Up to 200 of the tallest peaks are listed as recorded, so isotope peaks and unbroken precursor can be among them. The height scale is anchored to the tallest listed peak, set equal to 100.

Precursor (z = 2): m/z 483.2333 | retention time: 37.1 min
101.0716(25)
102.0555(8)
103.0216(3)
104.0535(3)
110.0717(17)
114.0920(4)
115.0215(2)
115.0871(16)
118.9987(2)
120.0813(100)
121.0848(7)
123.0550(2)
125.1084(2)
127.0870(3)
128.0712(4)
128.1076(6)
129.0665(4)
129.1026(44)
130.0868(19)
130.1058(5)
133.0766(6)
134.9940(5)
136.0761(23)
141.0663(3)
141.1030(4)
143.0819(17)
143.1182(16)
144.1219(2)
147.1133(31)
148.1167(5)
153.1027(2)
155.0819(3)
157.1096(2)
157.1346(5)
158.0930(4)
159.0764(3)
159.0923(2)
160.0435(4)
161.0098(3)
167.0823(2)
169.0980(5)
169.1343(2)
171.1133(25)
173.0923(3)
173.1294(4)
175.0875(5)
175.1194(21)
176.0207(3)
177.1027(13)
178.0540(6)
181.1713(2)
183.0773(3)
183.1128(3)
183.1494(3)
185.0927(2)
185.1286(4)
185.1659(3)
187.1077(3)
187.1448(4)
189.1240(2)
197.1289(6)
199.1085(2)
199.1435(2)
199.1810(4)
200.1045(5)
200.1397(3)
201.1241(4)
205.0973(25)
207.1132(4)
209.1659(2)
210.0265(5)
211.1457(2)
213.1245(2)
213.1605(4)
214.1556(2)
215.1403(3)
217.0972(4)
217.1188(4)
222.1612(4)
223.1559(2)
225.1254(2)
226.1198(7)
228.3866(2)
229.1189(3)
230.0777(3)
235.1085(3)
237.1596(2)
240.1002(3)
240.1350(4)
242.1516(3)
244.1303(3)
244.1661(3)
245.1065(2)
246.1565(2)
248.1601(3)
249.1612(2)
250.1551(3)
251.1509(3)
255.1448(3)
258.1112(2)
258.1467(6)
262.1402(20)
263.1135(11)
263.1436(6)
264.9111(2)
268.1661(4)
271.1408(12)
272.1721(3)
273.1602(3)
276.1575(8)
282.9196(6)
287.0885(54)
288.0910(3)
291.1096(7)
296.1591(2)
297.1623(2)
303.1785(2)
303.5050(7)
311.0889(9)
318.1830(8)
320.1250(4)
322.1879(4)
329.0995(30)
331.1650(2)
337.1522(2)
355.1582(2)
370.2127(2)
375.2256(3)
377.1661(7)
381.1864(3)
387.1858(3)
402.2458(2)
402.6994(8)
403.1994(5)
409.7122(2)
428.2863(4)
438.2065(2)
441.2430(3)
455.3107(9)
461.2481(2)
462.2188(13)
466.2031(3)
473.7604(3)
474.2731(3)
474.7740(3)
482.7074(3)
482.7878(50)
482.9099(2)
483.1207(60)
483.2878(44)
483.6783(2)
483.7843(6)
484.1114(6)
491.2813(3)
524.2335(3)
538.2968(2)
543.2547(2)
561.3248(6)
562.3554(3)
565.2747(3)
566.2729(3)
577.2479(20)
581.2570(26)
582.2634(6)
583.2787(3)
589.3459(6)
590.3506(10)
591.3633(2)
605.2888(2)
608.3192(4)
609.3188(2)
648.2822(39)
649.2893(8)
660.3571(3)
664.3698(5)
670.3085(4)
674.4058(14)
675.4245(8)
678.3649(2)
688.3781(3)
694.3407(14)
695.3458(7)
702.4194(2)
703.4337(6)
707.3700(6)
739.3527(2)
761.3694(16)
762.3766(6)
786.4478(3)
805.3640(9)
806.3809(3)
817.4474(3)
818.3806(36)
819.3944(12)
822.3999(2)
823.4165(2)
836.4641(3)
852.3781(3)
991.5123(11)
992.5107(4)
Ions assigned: 147.1133 y1 +K, 276.1575 y2 +E, 462.2188 y4 +GE, 577.2479 y5 +D, 648.2822 y6 +A, 761.3694 y7 +L, 381.1864 y7²⁺, 818.3806 y8 +G, 205.0973 b2 +FG, 318.1830 b3 +L, 129.1026 y1-H2O, 130.0868 y1-NH3, 258.1467 y2-H2O, 387.1858 y3-H2O, 543.2547 b6-H2O, 177.1027 a2, 242.1516 internal GLA, 102.0555 immonium E, 120.0813 immonium F, 121.0848 immonium F 13C, 130.1058 y1-H2O 13C, 148.1167 y1 13C, 649.2893 y6 13C, 762.3766 y7 13C
Ranked matches:
  FGLADGEEK (confidence 99%)
Modifications: none | Chemical formula: C42H64N10O16 | Matched intensity: 28% | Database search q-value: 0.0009

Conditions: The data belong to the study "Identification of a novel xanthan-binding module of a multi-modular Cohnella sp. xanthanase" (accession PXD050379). Material from Cohnella sp. was analysed. Conditions of this sample: strain: 56 VKM B-36720; genome: JAZDQE000000000; material: culture supernatant (secretome); extract: in-gel tryptic digest. Peptides were generated by digestion with trypsin. Instrument: Q Exactive HF (fragmentation by HCD).